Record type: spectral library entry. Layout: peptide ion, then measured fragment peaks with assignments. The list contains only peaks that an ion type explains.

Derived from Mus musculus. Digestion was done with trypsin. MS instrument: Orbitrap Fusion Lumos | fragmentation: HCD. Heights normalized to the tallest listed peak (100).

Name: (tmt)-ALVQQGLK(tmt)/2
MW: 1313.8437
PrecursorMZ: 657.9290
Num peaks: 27
228.134 2 internal VQ
230.170 93 cleaved tag
273.213 28 a1
301.208 77 b1
376.276 55 y1
386.297 25 a2
414.292 100 b2
485.366 18 a3
489.360 15 y2
513.360 70 b3
546.382 59 y3
613.424 9 a4
641.419 51 b4
648.925 5 prec-H2O 2+
649.417 23 prec-NH3 2+
674.440 44 y4
741.483 9 a5
769.478 31 b5
785.473 29 y5-NH3
802.499 54 y5
826.499 29 b6
884.541 3 y6-NH3
901.567 48 y6
911.588 13 a7
939.583 22 b7
997.626 4 y7-NH3
1014.651 39 y7
Reliability: 99%

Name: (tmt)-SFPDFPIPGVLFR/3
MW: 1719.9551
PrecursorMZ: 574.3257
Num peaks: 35
120.081 29 F immonium
155.081 8 internal PG
158.092 1 y1-NH3
175.119 6 y1
183.149 8 internal PI-CO
211.144 1 internal PI
213.087 2 internal PD
230.170 8 cleaved tag
233.164 2 internal LF-CO
254.150 13 internal PGV
261.160 2 internal LF
270.182 1 internal GVL
289.207 1 a1
305.161 3 y2-NH3
317.202 8 b1
322.187 2 y2
344.711 5 y6 2+
360.156 1 internal FPD
367.234 6 internal IPGV
418.245 2 y3-NH3
435.271 4 y3
436.276 5 a2
446.260 1 b2-H2O
464.271 20 b2
514.303 2 internal PGVLF
534.340 3 y4
591.361 19 y5
671.388 6 y6-NH3
676.350 100 b4
688.414 83 y6
795.424 16 a5
801.498 4 y7
823.419 54 b5
898.550 9 y8
920.471 3 b6
Reliability: 99%

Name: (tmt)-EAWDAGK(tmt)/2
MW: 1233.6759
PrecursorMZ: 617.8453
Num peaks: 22
159.092 2 W immonium
230.170 73 cleaved tag
258.123 1 internal AW
331.218 26 a1
359.213 54 b1
373.151 3 internal AWD
376.276 15 y1
402.255 17 a2
430.250 44 b2
433.297 27 y2
504.334 82 y3
588.334 14 a3
601.350 2 y4-H2O
602.335 2 y4-NH3
608.840 7 prec-H2O 2+
731.356 100 b4
774.399 2 a5
802.393 18 b5
805.440 30 y5
858.469 2 y6-H2O
859.414 12 b6
876.477 44 y6
Reliability: 95%

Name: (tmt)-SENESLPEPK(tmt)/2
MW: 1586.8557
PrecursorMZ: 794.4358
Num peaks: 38
199.108 1 internal PE-CO
227.103 3 internal PE
230.170 39 cleaved tag
244.092 1 internal EN
289.208 5 a1
317.203 10 b1
376.276 10 y1
418.250 7 a2
446.245 12 b2
473.329 100 y2
532.293 3 a3
560.288 13 b3
584.361 3 y3-H2O
602.372 4 y3
661.336 14 a4
689.331 29 b4
699.424 60 y4
748.368 15 a5
758.352 16 b5-H2O
759.335 1 b5-NH3
776.363 61 b5
785.431 10 prec-H2O 2+
785.922 4 prec-NH3 2+
812.508 7 y5
861.452 29 a6
871.436 13 b6-H2O
872.422 2 b6-NH3
889.446 49 b6
899.540 8 y6
986.500 6 b7
1010.568 2 y7-H2O
1028.584 2 y7
1087.547 11 a8
1097.527 3 b8-H2O
1098.516 2 b8-NH3
1115.542 27 b8
1142.626 5 y8
1271.667 2 y9
Reliability: 99%

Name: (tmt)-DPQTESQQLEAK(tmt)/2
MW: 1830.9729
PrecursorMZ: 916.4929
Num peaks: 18
230.170 100 cleaved tag
345.197 45 b1
376.276 72 y1
447.313 17 y2
570.309 9 b3
576.355 12 y3
671.357 7 b4
689.438 13 y4
800.398 13 b5
817.497 10 y5
907.488 7 prec-H2O 2+
945.556 7 y6
1015.489 9 b7
1032.590 16 y7
1143.546 14 b8
1262.677 12 y9
1385.672 9 b10
1487.789 34 y11
Reliability: 99%